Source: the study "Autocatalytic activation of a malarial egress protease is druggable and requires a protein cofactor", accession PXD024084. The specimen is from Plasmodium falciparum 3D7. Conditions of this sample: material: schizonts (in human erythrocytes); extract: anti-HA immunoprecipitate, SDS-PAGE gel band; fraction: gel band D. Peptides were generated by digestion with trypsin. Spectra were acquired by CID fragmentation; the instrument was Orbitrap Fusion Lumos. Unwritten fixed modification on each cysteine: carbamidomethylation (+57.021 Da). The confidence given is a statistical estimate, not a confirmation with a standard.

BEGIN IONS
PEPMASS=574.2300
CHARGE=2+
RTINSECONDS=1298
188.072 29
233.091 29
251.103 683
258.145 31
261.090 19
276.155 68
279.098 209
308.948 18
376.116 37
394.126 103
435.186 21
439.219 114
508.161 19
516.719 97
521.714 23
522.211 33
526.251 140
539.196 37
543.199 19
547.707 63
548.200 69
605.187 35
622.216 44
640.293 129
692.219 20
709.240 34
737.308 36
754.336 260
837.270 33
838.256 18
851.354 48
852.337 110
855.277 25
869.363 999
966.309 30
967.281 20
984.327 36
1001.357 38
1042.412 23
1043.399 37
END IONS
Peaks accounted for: 276.155 (y2), 439.219 (y3), 526.251 (y4), 640.293 (y5), 754.336 (y6), 869.363 (y7), 435.186 (y7^2+), 516.719 (y8^2+), 279.098 (b2), 394.126 (b3), 508.161 (b4), 622.216 (b5), 709.240 (b6), 1001.357 (b8), 258.145 (y2-H2O), 737.308 (y6-NH3), 851.354 (y7-H2O), 852.337 (y7-NH3), 261.090 (b2-H2O), 376.116 (b3-H2O), 605.187 (b5-NH3), 692.219 (b6-NH3), 855.277 (b7-NH3), 984.327 (b8-NH3), 251.103 (a2)
Proposed peptide: DYDNNSYEK
Confidence: firm
Alternatives: none in contention
Modified residues: none | Formula: C48H66N12O21 | Monoisotopic mass: 1146.4465 Da | Share of listed intensity explained: 87% | Source protein: Serine-repeat antigen protein 6 (SERA6, Q9TY96) | Position in protein: 570-578 | Observed mass: 1146.445 Da | Order not shown by the fragments: none